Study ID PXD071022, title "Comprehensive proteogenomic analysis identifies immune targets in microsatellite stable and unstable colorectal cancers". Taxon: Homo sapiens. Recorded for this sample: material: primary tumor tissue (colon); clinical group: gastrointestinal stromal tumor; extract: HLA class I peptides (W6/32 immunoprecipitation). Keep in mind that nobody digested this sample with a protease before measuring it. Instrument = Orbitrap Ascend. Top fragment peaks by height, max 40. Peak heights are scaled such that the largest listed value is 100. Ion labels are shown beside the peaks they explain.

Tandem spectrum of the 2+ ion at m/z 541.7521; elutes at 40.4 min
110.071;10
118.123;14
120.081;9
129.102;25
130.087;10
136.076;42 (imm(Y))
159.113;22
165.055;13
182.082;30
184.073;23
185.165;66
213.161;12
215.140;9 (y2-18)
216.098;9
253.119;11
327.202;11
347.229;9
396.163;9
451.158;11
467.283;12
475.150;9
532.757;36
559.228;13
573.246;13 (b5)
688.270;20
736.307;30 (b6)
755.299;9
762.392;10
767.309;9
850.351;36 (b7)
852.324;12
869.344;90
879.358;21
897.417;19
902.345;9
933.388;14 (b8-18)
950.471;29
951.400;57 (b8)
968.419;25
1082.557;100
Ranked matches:
1) RPDM[+15.9949]GYNTL (confident, 99%)
PTMs: oxidation on M4
Elemental formula: C45H71N13O16S
Calculated mass: 1081.4862 Da
Precursor error: +3.1 ppm
Intensity explained: 22%
Backbone bonds with an ion: 4 of 8
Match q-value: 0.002
Protein: Serine/threonine-protein kinase Nek7 (NEK7, Q8TDX7)
Protein's organism: Homo sapiens
Stretches of unproven order: R1-G5